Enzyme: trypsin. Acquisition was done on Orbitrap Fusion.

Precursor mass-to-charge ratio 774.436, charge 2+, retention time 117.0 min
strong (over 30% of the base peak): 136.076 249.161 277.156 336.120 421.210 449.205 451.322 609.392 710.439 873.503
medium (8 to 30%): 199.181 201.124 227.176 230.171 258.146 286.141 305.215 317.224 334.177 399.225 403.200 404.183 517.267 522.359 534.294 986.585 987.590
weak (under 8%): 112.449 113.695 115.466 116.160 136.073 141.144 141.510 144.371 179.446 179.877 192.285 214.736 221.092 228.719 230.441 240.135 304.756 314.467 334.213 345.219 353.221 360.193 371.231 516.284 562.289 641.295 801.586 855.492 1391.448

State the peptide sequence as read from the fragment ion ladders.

Precursor m/z = 774.436, charge = 2+, neutral mass = 1546.857 Da.

y-ion series, C-terminus onward, starting at 19.018 (water plus a proton):
y1 451.322: +432.304 = K(+304.21)
y2 522.359: +71.037 = A
y3 609.392: +87.033 = S
y4 710.439: +101.047 = T
y5 873.503: +163.064 = Y
y6 986.585: +113.082 = L/I
Difference between MH+ and the last y ion: 561.28 = a stretch that the mass alone does not identify

Stepping through the b ions from the N-terminus, beginning from a proton (1.007):
b2 277.156: +276.149 = possibly L/I + Y (order not shown)
b3 334.177: +57.021 = G
b4 449.205: +115.028 = D
b5 562.289: +113.084 = L/I

What the steps support is [276.149 Da]GDLLYTSAK[+304.2071]; they leave the rest open. I and L are not distinguished.

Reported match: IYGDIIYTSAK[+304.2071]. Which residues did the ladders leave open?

Gap 276.149 -> IY (276.147)
Calculated mass 1546.857 Da; observed 1546.857 Da.

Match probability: 99%
Assigned peaks:
- 451.322: y1
- 522.359: y2
- 609.392: y3
- 710.439: y4
- 873.503: y5
- 986.585: y6
- 277.156: b2
- 334.177: b3
- 449.205: b4
- 562.289: b5
- 855.492: y5-H2O
- 249.161: a2
- 421.210: a4
- 534.294: a5
- 199.181: int II-CO
- 221.092: int YG
- 227.176: int II
- 286.141: int GDI
- 336.120: int YGD
- 399.225: int GDII
- 136.076: imm. Y
- 305.215: intact tag
- 987.590: y6 13C